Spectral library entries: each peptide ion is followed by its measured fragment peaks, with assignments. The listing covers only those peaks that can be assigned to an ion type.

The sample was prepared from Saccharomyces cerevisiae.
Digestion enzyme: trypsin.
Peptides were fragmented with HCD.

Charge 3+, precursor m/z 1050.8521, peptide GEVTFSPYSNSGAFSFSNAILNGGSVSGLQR
120.08; 18.0 = imm F
175.12; 15.2 = y1
187.07; 10.7 = b2
201.13; 7.6 = VT internal
228.14; 4.7 = LN internal
235.11; 5.5 = FS internal
273.12; 6.2 = SNA internal
286.14; 13.6 = b3
303.18; 10.4 = y2
348.16; 4.6 = SPY internal
369.18; 13.5 = b4-H2O
387.19; 16.4 = b4
473.29; 29.9 = y4
516.25; 13.2 = b5-H2O
534.26; 5.8 = b5
560.32; 42.6 = y5
593.30; 5.0 = a6
603.28; 23.7 = b6-H2O
621.29; 21.6 = b6
659.39; 16.1 = y6
746.42; 13.8 = y7
803.44; 23.1 = y8
860.47; 59.8 = y9
957.49; 11.8 = y10-NH3
974.51; 86.0 = y10
1070.57; 15.5 = y11-NH3
1082.49; 6.7 = b10
1087.59; 100.0 = y11
1200.68; 35.8 = y12
1265.63; 7.2 = y25(2+)
1266.13; 12.2 = y25(2+) 13C
1271.72; 5.4 = y13
1297.59; 4.8 = b13
1444.65; 14.2 = b14
Probability: 99%

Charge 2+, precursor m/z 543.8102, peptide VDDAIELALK
84.05; 11.1 = imm E-H2O
84.08; 11.7 = imm K-NH3
86.10; 100.0 = imm L/I
102.06; 10.2 = imm E
129.10; 17.2 = y1-H2O
130.09; 7.3 = y1-NH3
147.11; 15.1 = y1
187.11; 24.0 = a2
215.11; 25.6 = b2
215.14; 7.8 = IE-CO internal
243.14; 7.4 = IE internal
260.20; 8.7 = y2
302.10; 6.4 = DDA internal
314.18; 6.0 = AIE internal
330.14; 18.5 = b3
331.24; 11.6 = y3
401.17; 5.7 = b4
427.26; 5.8 = AIEL internal
429.21; 6.0 = DAIE internal
444.33; 10.6 = y4
573.37; 20.7 = y5
686.46; 21.3 = y6
757.49; 12.9 = y7
872.52; 33.6 = y8
987.55; 32.5 = y9
Probability: 99%